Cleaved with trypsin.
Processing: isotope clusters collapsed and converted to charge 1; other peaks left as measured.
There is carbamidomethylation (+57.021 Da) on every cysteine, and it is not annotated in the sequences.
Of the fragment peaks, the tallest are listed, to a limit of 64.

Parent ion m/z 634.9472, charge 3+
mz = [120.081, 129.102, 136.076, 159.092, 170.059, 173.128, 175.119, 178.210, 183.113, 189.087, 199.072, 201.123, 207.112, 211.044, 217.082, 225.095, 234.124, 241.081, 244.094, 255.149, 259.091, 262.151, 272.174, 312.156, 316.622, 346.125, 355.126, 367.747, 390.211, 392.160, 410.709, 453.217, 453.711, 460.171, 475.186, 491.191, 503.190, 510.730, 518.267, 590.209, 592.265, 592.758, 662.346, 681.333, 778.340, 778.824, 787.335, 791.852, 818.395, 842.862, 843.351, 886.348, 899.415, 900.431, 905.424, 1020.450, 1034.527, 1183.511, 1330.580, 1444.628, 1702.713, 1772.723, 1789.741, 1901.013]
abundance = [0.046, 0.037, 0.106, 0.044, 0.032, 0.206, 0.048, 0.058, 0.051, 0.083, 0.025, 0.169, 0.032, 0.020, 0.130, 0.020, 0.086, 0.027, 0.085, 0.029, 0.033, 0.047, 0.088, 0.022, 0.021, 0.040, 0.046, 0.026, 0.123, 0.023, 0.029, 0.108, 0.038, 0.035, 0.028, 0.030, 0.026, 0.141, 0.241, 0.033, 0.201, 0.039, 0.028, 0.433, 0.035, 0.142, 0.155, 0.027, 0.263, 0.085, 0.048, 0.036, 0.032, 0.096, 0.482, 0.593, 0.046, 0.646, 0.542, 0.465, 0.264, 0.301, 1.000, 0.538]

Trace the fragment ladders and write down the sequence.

The precursor appears at m/z 634.9472 with charge 3+; its neutral mass is 1901.820 Da.

y-ion series, C-terminus onward, starting at 19.018 (water plus a proton):
y1 175.119: +156.101 = R
y2 262.151: +87.032 = S
y3 390.211: +128.060 = Q
y4 518.267: +128.056 = Q
y5 681.333: +163.066 = Y
y6 818.395: +137.062 = H
y7 905.424: +87.029 = S
y8 1020.450: +115.026 = D
y9 1183.511: +163.061 = Y
y10 1330.580: +147.069 = F
y11 1444.628: +114.048 = N
y13 1702.713: +258.085 = a gap consistent with E + E
y14 1789.741: +87.028 = S
Taking the last y ion from MH+ leaves 113.09 = L/I

What the steps support is LS<gap 258.085>NFYDSHYQQSR; they leave the rest open. Any L could be I.

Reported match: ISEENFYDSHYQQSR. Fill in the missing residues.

- EE: calculated 258.085, observed 258.085
The whole peptide comes to 1901.818 Da, against 1901.820 measured.

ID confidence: very high
Fragment ions: 175.12 (y_1), 262.15 (y_2), 390.21 (y_3), 518.27 (y_4), 681.33 (y_5), 818.40 (y_6), 905.42 (y_7), 453.22 (y_7²⁺), 1020.45 (y_8), 510.73 (y_8²⁺), 1183.51 (y_9), 592.27 (y_9²⁺), 1330.58 (y_10), 1444.63 (y_11), 787.34 (y_12²⁺), 1702.71 (y_13), 1789.74 (y_14), 201.12 (b_2), 778.34 (y_12-H2O²⁺), 778.82 (y_12-NH3²⁺), 842.86 (y_13-H2O²⁺), 843.35 (y_13-NH3²⁺), 1772.72 (y_14-NH3), 183.11 (b_2-H2O), 312.16 (b_3-H2O), 173.13 (a_2), 189.09 (internal SE-CO), 199.07 (internal SE-H2O), 217.08 (internal SE), 241.08 (internal EE-H2O), 244.09 (internal EN), 259.09 (internal EE), 346.13 (internal SEE), 460.17 (internal SEEN), 503.19 (internal YDSH), 120.08 (F immonium), 136.08 (Y immonium)